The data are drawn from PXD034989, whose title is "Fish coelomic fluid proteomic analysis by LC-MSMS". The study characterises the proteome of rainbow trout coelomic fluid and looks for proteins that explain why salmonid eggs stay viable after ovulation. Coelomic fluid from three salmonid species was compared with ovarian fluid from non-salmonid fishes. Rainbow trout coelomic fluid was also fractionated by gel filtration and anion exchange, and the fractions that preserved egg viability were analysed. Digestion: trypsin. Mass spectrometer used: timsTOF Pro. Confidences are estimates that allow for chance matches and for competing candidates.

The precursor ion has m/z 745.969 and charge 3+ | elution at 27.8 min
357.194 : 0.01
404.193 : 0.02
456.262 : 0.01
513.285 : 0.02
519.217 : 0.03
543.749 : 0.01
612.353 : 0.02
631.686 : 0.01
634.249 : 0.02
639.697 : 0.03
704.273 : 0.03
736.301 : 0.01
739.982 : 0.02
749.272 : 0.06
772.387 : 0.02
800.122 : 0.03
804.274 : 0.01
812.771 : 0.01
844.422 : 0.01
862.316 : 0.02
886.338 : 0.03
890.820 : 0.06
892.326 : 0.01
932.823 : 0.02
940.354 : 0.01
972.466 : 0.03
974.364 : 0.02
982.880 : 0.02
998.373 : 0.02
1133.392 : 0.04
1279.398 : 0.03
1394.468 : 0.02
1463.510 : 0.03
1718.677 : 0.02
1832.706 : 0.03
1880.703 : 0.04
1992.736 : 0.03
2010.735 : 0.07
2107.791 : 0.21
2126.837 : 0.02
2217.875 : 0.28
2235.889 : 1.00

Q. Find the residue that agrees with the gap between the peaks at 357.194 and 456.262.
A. Measured gap 99.068 versus residue mass 99.068: a match to valine (V).

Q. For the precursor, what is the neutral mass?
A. A neutral mass of 2234.885 Da follows from (m/z − 1.00728) × 3.

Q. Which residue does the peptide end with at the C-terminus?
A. That is lysine (K).

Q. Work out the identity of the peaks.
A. y3 = 404.193 | y4 = 519.217 | y5 = 634.249 | y6 = 749.272 | y7 = 886.338 | y9 = 1133.392 | y13²⁺ = 812.771 | y14²⁺ = 862.316 | y15²⁺ = 890.820 | y16²⁺ = 940.354 | y17 = 2010.735 | y18 = 2107.791 | b3 = 357.194 | b4 = 456.262 | b5 = 513.285 | b6 = 612.353 | b7 = 772.387 | b9 = 972.466 | b16 = 1832.706 | b17 = 1992.736 | y13-NH3²⁺ = 804.274 | b10-NH3²⁺ = 543.749 | precursor = 2235.889

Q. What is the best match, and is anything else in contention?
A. KPMVGVC[Carbamidomethyl]AEMC[Carbamidomethyl]SHDDDC[Carbamidomethyl]PK
Chance of being right: 99%